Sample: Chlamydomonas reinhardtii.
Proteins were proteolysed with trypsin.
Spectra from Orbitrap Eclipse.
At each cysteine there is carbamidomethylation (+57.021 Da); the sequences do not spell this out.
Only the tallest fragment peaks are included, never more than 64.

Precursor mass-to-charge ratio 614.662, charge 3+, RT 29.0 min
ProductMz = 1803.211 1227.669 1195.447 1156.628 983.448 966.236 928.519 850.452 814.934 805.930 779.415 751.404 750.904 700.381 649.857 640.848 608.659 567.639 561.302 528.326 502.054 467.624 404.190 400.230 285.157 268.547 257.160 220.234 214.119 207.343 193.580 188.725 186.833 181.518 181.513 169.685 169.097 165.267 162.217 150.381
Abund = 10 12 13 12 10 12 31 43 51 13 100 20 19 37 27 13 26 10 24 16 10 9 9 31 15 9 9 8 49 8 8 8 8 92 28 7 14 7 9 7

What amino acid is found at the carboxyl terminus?
Arginine, R.

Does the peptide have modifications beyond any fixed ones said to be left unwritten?
No modification to report.

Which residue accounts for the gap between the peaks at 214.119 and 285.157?
A gap of 71.038 fits alanine (A), residue mass 71.037.

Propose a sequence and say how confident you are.
* AAAAGTTAADLETAVKPQR | near certain, 99%

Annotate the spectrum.
214.12: b_3+
257.16: a_4+
285.16: b_4+
400.23: y_3+
528.33: y_4+
608.66: p-H2O+++
640.85: y_12-H2O++
649.86: y_12++
700.38: y_13++
750.90: y_14++
751.40: y_14++ isotope
779.42: y_15++
805.93: y_16-H2O++
814.93: y_16++
850.45: y_17++
928.52: y_8+
1156.63: y_10+
1227.67: y_11+

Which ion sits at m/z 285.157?
The ion b_4+ accounts for m/z 285.157: the first 4 residues (AAAA), charge 1+.